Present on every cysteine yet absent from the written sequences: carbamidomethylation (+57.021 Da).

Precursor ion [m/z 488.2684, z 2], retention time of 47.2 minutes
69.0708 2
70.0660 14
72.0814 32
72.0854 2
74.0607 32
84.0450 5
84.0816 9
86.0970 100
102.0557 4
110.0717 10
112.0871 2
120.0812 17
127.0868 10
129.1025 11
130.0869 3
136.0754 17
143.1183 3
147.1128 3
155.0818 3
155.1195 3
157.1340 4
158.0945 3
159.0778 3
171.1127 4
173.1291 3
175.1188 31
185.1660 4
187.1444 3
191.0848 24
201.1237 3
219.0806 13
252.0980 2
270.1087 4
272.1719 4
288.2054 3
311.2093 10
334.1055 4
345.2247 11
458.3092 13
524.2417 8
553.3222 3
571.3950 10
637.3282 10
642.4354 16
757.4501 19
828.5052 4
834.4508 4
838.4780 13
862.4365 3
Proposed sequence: M[Oxidation]ADALLGIR
Estimated probability: 98%
PTMs: oxidation on M1
Calculated monoisotopic mass: 974.5219 Da
Backbone bonds with an ion: 8 of 8
Measured neutral mass: 974.522 Da
Order taken from the database: none
Explained peaks: L/I immonium 86.0970; R-17 immonium 112.0871; LG-28 internal 143.1183; b2-64 155.0818; y1-17 158.0945; LG internal 171.1127; y1 175.1188; a2 191.0848; b2 219.0806; b3-64 270.1087; y2 288.2054; b3 334.1055; y3 345.2247; y4 458.3092; y5 571.3950; y6 642.4354; y7 757.4501; y8 828.5052

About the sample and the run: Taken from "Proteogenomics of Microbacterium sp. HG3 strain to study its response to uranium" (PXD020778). Taxon: Microbacterium sp. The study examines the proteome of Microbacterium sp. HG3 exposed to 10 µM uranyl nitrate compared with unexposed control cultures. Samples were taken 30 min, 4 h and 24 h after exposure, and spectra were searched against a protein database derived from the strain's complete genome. Enzyme used for proteolysis: trypsin. The mass spectrometer used for acquisition was Q Exactive HF.